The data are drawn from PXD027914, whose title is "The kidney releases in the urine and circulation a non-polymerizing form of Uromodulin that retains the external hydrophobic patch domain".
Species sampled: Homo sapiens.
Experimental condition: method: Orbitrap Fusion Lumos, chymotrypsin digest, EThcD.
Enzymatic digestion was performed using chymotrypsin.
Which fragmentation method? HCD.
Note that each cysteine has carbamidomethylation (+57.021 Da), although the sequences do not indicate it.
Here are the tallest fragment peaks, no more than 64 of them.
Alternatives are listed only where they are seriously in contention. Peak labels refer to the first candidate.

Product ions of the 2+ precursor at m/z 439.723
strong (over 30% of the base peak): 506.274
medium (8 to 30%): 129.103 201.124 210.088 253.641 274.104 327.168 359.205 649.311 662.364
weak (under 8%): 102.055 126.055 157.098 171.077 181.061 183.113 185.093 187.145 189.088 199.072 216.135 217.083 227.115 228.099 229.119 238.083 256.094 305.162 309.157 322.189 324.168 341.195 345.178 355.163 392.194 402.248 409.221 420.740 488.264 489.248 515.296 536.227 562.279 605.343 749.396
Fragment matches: 322.189 y2 +RF, 409.221 y3 +S, 506.274 y4 +P, 253.641 y4++, 605.343 y5 +V, 662.364 y6 +G, 749.396 y7 +S, 217.083 b2 +ES, 274.104 b3 +G, 305.162 y2-NH3, 392.194 y3-NH3, 488.264 y4-H2O, 489.248 y4-NH3, 199.072 b2-H2O, 256.094 b3-H2O, 355.163 b4-H2O, 102.055 a1, 189.088 a2, 129.103 internal GV-CO, 157.098 internal GV, 185.093 internal PS, 341.195 internal PSR
Possible identities:
- ESGVPSRF - 99%
Elemental formula: C38H59N11O13
Calculated monoisotopic mass: 877.4294 Da
Explained intensity: 63%
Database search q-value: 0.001
Neutral mass: 877.431 Da